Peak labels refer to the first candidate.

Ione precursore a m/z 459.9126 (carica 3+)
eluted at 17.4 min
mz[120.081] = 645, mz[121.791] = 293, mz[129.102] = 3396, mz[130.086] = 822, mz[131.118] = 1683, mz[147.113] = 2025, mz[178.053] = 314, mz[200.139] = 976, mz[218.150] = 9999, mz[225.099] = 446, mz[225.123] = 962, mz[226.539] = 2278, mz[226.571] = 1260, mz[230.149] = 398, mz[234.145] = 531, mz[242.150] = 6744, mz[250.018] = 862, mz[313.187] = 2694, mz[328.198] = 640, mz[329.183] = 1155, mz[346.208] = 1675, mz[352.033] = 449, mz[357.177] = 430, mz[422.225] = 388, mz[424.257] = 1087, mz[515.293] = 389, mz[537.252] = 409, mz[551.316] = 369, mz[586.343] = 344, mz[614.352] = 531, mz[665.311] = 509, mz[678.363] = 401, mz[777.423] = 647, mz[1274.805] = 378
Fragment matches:
y1+: 147.11
y2+: 234.15
y4+: 422.23
y5+: 537.25
y6+: 665.31
b6+: 614.35
y1-H2O+: 129.10
y1-NH3+: 130.09
Leading candidate: GKSEIVVQDTSSK [90%]
Mods: none | Molecular formula: C57H100N16O23 | Share of listed intensity explained: 19% | Cleavages seen: 6 of 12 | From protein: FecR family protein (CBS1_06385, A0ABX5QSA4) | Position in protein: 90-102 | Organism: Fervidobacterium changbaicum | Order not shown by the fragments: G1-V6, T10-S11

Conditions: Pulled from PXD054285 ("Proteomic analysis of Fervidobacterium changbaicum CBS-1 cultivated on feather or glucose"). The material is from Fervidobacterium changbaicum. The sample: strain: CBS-1; genome: CP026721. Digestion of the proteins employed trypsin. Instrument = Orbitrap Exploris 480.